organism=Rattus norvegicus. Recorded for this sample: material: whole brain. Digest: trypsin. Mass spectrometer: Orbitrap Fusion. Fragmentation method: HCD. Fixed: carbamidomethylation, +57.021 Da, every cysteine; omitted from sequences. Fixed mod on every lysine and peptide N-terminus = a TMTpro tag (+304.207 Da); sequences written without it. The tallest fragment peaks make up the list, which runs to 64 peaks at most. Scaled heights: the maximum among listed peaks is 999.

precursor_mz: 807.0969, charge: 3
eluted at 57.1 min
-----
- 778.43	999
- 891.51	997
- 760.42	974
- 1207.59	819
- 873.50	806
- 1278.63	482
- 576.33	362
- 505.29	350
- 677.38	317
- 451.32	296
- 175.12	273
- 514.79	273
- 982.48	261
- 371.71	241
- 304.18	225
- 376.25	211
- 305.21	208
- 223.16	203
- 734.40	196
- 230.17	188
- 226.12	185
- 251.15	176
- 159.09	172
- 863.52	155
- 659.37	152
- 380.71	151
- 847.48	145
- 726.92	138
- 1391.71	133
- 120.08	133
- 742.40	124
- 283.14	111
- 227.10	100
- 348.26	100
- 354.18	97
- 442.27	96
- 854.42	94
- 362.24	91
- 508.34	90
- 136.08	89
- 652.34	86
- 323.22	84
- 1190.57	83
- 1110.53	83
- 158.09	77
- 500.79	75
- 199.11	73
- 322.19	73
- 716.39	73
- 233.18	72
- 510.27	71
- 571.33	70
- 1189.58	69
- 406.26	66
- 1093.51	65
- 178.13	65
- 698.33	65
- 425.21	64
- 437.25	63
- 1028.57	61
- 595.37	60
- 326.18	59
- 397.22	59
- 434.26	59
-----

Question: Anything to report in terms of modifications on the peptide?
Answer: No, none.

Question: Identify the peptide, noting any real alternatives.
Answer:
* AEATTLHIAPQGAAMAASTFR, confident

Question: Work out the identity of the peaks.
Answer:
778.43 → b5
891.51 → b6
760.42 → b5-H2O
1207.59 → y12
873.50 → b6-H2O
1278.63 → y13
576.33 → b3
505.29 → b2
677.38 → b4
175.12 → y1
514.79 → b7++
982.48 → y10
304.18 → y2-H2O
376.25 → b1
305.21 → intact tag
223.16 → internal-LH-CO
226.12 → internal-PQ
251.15 → internal-LH
863.52 → a6
659.37 → b4-H2O
1391.71 → y14
120.08 → imm F
283.14 → internal-PQG
348.26 → a1
354.18 → internal-APQG
854.42 → y8
652.34 → y6
1190.57 → y12-NH3
1110.53 → y11
158.09 → y1-NH3
322.19 → y2
510.27 → y4
571.33 → b8++
1189.58 → y12-H2O
1093.51 → y11-NH3
425.21 → internal-PQGAA
1028.57 → b7

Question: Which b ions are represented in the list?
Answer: b1, b2, b3, b4, b5, b6, b7 and b8.

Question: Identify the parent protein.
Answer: Complement C8 gamma chain (C8g, A0A8I5ZP72), residues 106 to 126 (other genes whose proteins hold it: 2).

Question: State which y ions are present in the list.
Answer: y1, y2, y4, y6, y8, y10, y11, y12, y13 and y14.